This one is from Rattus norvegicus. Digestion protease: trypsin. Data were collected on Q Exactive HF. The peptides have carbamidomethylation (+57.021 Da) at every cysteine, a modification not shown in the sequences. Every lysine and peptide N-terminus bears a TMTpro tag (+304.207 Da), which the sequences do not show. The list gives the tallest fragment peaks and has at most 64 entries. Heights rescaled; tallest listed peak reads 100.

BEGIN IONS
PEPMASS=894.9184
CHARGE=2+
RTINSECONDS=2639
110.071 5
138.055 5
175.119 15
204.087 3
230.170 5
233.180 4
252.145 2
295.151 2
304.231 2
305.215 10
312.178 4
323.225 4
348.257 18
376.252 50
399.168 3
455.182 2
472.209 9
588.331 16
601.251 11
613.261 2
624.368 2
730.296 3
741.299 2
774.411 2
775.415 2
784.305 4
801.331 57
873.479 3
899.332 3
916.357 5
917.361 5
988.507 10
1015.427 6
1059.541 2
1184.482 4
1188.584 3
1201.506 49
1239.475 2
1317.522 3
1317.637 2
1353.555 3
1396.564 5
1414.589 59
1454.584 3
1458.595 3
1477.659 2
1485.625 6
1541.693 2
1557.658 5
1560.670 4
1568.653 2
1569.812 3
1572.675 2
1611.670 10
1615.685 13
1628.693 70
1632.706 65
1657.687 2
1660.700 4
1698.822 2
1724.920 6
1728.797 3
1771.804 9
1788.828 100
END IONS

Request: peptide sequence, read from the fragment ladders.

Precursor at m/z 894.9184 and 2+, hence neutral mass 1787.822 Da.

Here is the y series, read from the C-terminus and starting from water plus a proton (19.018):
y1 175.119: +156.101 = R
y2 312.178: +137.059 = H
y3 472.209: +160.031 = C(+57.02)
y4 601.251: +129.042 = E
y5 730.296: +129.045 = E
y6 801.331: +71.035 = A
y7 916.357: +115.026 = D
y8 1015.427: +99.070 = V
y9 1201.506: +186.079 = W
Mass difference, last y ion to MH+: 587.32 = a gap consistent with P + W, after taking off the terminal +304.21

Series: b; read from: N-terminus; start: a proton (1.007):
b1 376.252: +375.245 = A with the terminal +304.21
b3 588.331: +212.079 = a gap consistent with D + P
b4 774.411: +186.080 = W
b5 873.479: +99.068 = V
b6 988.507: +115.028 = D
b7 1059.541: +71.034 = A
b8 1188.584: +129.043 = E
b9 1317.637: +129.053 = E
b10 1477.659: +160.022 = C(+57.02)
Final b -> MH+ less water: 293.16 = a gap consistent with H + R

That gives A{212.079}WVDAEECHR; these steps do not settle the rest.

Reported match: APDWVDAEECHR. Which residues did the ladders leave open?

Gap 212.079 -> PD (212.080)
Whole peptide: calculated 1787.822 Da, measured 1787.822.

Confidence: 99%
Fragment matches:
110.071 immonium H
175.119 y1
295.151 y2-NH3
305.215 intact tag
312.178 y2
348.257 a1
376.252 b1
399.168 internal PDW
455.182 y3-NH3
472.209 y3
588.331 b3
601.251 y4
613.261 internal PDWVD
730.296 y5
774.411 b4
775.415 b4 iso1
784.305 y6-NH3
801.331 y6
873.479 b5
899.332 y7-NH3
916.357 y7
917.361 y7 iso1
988.507 b6
1015.427 y8
1059.541 b7
1184.482 y9-NH3
1188.584 b8
1201.506 y9
1317.637 b9
1396.564 y11-NH3
1477.659 b10
1788.828 parent